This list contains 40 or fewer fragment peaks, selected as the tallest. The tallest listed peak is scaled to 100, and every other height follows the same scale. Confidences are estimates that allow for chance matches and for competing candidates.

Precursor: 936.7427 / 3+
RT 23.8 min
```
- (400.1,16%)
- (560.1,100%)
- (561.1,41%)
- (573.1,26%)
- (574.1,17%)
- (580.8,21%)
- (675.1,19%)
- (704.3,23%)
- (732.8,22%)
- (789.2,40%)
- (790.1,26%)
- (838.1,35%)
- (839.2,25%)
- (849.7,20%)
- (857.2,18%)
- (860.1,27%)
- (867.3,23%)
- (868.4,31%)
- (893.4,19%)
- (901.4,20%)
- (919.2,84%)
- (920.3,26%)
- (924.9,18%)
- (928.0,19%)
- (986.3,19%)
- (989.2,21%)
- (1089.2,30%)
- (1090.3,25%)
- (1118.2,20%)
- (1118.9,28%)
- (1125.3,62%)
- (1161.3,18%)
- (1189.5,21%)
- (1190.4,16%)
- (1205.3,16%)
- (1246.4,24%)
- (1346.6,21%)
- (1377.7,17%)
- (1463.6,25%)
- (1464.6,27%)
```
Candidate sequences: {"(+229.16)-PMDTDAEEAGVSTDAGGHYDC(+57.02)PQR": "almost certain, 99%"}
Modified residues: a TMT 6/10/11-plex tag on the N-terminus and carbamidomethylation on C21
Calculated mass: 2807.1966 Da
Error: +3.4 ppm
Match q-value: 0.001
Source protein: Discoidin, CUB and LCCL domain-containing protein 1 (DCBLD1, Q8N8Z6)
Residues: 560-583
Species: Homo sapiens
Annotation:
* 400.1 = y3
* 560.1 = y4
* 561.1 = y4 isotope
* 573.1 = b3
* 580.8 = y10++
* 675.1 = y5
* 732.8 = y13++
* 789.2 = b5
* 790.1 = b5 isotope
* 838.1 = y6
* 860.1 = b6 or b15++
* 901.4 = y17-H2O++
* 986.3 = b18++
* 989.2 = b7
* 1089.2 = y9
* 1090.3 = y9 isotope
* 1118.9 = y21++
* 1125.3 = b20++
* 1161.3 = a9
* 1189.5 = b9
* 1190.4 = b9 isotope
* 1205.3 = b21++
* 1246.4 = b10
* 1463.6 = y13
* 1464.6 = y13 isotope

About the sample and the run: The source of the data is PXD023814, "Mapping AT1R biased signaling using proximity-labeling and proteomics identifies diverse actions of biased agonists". Organism(s): Homo sapiens. Experimental condition: material: cells (streptavidin-enriched proximity-labeled proteins); genotype: doxycycline-inducible AT1R-APEX overexpression; extract: biotin-streptavidin enrichment; method: TMT multiplexed labeling, Orbitrap. Cleavage enzyme: trypsin. Precursor fragmentation: CID. MS2 resolution: low (0.5 m/z tolerance).